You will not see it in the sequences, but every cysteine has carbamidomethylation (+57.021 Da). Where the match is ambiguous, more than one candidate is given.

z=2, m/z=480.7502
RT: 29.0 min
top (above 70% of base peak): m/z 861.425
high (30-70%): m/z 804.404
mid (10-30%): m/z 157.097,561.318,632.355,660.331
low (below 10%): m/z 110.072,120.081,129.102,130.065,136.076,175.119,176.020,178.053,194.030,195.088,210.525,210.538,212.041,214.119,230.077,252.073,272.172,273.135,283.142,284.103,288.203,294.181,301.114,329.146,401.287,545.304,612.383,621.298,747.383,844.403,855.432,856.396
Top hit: VGGDACLLR - 99%
Modified residues: only the fixed ones; Chemical formula: C39H69N13O13S; Calculated mass: 959.4859 Da; Error: -0.0 ppm; Explained intensity: 76%; Backbone bonds with an ion: 8 of 8; Protein: F-box/LRR-repeat protein 19 (FBXL19, Q6PCT2); Position in protein: 241-249; Measured neutral mass: 959.486 Da
Ion assignments: 175.119 is y1; 288.203 is y2; 401.287 is y3; 561.318 is y4; 632.355 is y5; 747.383 is y6; 804.404 is y7; 861.425 is y8; 157.097 is b2; 214.119 is b3; 329.146 is b4; 844.403 is y8-NH3; 129.102 is a2; 230.077 is int. GGD; 301.114 is int. GGDA

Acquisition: Sample origin: Homo sapiens. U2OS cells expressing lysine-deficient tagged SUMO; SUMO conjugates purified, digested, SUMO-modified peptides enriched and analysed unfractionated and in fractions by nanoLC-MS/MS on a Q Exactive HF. Proteins were subjected to digestion with trypsin. The spectra were recorded with HCD fragmentation.